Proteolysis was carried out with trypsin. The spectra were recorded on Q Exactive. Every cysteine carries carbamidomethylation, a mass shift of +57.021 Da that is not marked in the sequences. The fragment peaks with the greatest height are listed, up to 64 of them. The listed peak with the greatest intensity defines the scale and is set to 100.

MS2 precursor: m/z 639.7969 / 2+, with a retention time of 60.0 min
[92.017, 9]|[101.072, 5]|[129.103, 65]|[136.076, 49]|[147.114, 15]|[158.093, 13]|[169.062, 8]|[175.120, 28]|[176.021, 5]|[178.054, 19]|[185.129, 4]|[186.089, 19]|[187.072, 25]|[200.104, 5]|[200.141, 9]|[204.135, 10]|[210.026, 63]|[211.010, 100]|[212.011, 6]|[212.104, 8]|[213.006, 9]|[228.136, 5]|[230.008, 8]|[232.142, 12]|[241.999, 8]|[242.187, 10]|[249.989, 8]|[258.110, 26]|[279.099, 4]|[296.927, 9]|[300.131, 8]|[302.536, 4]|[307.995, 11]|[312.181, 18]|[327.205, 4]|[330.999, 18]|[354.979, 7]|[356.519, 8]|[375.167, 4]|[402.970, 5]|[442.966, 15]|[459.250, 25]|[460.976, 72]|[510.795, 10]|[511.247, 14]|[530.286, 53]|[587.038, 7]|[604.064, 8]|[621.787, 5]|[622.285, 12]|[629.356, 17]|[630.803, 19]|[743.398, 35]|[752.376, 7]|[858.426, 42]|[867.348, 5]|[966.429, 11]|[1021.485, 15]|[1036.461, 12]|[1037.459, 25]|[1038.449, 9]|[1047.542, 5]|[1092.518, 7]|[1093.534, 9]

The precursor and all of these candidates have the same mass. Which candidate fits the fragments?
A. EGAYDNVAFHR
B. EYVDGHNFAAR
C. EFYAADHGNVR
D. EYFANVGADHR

A. Matching the b and y ions to the spectrum gives 12 for A, 1 for B, 1 for C and 2 for D.

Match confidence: 99%
Matched peaks: 136.08 is immonium Y; 158.09 is y1-NH3; 169.06 is b2-H2O; 175.12 is y1; 187.07 is b2; 258.11 is b3; 312.18 is y2; 459.25 is y3; 511.25 is y8++; 530.29 is y4; 629.36 is y5; 743.40 is y6; 858.43 is y7; 1021.49 is y8; 1092.52 is y9